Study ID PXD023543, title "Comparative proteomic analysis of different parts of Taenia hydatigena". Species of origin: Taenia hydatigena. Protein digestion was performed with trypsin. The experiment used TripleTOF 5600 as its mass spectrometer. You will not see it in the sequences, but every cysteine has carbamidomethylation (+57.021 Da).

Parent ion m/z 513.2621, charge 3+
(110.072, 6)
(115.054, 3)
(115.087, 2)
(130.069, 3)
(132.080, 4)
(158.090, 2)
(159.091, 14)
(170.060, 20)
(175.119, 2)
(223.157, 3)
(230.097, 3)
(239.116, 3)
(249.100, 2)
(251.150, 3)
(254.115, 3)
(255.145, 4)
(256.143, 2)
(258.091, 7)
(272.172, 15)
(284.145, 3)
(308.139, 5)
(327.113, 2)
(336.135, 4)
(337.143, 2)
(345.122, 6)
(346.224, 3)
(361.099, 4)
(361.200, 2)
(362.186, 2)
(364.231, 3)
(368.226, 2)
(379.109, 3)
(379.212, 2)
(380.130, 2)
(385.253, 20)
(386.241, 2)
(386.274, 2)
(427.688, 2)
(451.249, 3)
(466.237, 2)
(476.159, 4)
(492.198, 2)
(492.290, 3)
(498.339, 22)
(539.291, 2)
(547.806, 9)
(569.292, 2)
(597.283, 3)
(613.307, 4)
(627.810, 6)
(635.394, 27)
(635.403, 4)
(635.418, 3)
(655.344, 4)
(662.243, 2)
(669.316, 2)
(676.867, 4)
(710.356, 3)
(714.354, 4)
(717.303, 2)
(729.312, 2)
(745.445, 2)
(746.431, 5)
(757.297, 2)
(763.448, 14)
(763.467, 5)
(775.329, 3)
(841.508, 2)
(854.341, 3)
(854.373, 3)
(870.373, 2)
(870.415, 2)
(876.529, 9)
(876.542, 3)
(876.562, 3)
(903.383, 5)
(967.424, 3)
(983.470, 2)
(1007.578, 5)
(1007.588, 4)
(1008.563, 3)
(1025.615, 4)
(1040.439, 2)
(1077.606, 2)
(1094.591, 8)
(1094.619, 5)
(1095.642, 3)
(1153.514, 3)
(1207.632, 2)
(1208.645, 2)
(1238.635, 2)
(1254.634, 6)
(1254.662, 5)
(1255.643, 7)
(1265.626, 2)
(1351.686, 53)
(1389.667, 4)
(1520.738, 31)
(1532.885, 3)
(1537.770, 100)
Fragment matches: 175.119 (y1); 272.172 (y2); 385.253 (y3); 498.339 (y4); 635.403 (y5); 763.448 (y6); 876.542 (y7); 1007.578 (y8); 1094.619 (y9); 547.806 (y9++); 1254.634 (y10); 1351.686 (y11); 662.243 (b5); 775.329 (b6); 903.383 (b7); 1040.439 (b8); 1153.514 (b9); 158.090 (y1-NH3); 255.145 (y2-NH3); 368.226 (y3-NH3); 746.431 (y6-NH3); 1077.606 (y9-NH3); 539.291 (y9-NH3++); 256.143 (a2); 1537.770 (precursor); 327.113 (internal PCS-H2O); 345.122 (internal PCS); 361.099 (internal CSM-H2O); 364.231 (internal HIL); 379.109 (internal CSM); 476.159 (internal PCSM); 492.290 (internal LQHI); 717.303 (internal PCSMLQ); 110.072 (imm H); 159.091 (imm W); 1255.643 (y10 M+1)
Top candidate: WPCSMLQHILPR
Conf.: 99%
Formula: C69H108N20O16S2
Theoretical neutral mass: 1536.7694 Da
Share of listed intensity explained: 57%
Bond coverage: 11 of 11
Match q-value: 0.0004